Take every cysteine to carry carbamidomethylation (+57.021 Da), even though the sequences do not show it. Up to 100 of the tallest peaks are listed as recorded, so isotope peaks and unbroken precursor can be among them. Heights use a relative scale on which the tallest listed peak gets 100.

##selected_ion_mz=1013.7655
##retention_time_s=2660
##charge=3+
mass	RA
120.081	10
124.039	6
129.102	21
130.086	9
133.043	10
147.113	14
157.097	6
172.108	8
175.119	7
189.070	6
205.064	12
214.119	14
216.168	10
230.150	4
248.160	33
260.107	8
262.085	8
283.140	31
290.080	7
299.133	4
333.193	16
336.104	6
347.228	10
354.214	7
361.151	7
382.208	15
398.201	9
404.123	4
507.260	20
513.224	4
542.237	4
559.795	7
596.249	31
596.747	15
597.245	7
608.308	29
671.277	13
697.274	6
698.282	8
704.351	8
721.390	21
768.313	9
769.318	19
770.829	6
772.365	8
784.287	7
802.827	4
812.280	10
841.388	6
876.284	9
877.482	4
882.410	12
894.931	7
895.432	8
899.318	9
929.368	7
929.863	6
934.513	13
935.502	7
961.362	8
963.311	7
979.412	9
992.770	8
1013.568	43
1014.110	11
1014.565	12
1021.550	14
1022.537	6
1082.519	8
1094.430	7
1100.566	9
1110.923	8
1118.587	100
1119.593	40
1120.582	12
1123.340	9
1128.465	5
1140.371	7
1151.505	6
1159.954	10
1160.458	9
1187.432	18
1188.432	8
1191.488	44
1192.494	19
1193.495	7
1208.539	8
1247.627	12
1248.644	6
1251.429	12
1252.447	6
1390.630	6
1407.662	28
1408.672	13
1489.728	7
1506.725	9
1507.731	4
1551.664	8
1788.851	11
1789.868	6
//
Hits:
#1 GM[Oxidation]MCQDHSCKPGQVCEPSGGVLTCVTK (85%)
#2 GMM[Oxidation]CQDHSCKPGQVCEPSGGVLTCVTK (15%)
The fragments leave the site open.
Modified residues: oxidation on M2
Formula: C120H199N37O43S6
Monoisotopic mass: 3038.2847 Da
Precursor error: -3.3 ppm
Measured neutral mass: 3038.275 Da
Labelled peaks for the leading candidate:
* 147.11 = y1
* 248.16 = y2
* 347.23 = y3
* 507.26 = y4
* 608.31 = y5
* 721.39 = y6
* 877.48 = y8
* 934.51 = y9
* 1118.59 = y11
* 559.80 = y11++
* 1247.63 = y12
* 1407.66 = y13
* 1506.73 = y14
* 1788.85 = y17
* 894.93 = y17++
* 1082.52 = y20++
* 1208.54 = y22++
* 205.06 = b2
* 336.10 = b3
* 876.28 = b7
* 963.31 = b8
* 1123.34 = b9
* 1251.43 = b10
* 961.36 = b16++
* 1159.95 = b21++
* 129.10 = y1-H2O
* 130.09 = y1-NH3
* 230.15 = y2-H2O
* 1100.57 = y11-H2O
* 1390.63 = y13-NH3
* 812.28 = b7-CH4SO
* 899.32 = b8-CH4SO
* 1187.43 = b10-CH4SO
* 157.10 = int(GV)
* 214.12 = int(GGV)
* 260.11 = int(VC)
* 262.09 = int(TC)
* 283.14 = int(PGQ)
* 290.08 = int(CE)
* 299.13 = int(PSGG)
* 361.15 = int(TCV)
* 382.21 = int(PGQV)
* 398.20 = int(PSGGV)
* 404.12 = int(CQD)
* 513.22 = int(HSCK)
* 542.24 = int(PGQVC)
* 671.28 = int(PGQVCE)
* 133.04 = imm. C(cam)
* 895.43 = y17++ 13C
* 1119.59 = y11 13C
* 1160.46 = b21++ 13C
* 1188.43 = b10-CH4SO 13C
* 1408.67 = y13 13C
* 1507.73 = y14 13C
* 1789.87 = y17 13C

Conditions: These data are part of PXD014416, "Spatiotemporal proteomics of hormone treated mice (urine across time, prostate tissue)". Material from Mus musculus was analysed. Digestion enzyme: trypsin. The measurements used Q Exactive as the mass spectrometer and HCD for fragmentation.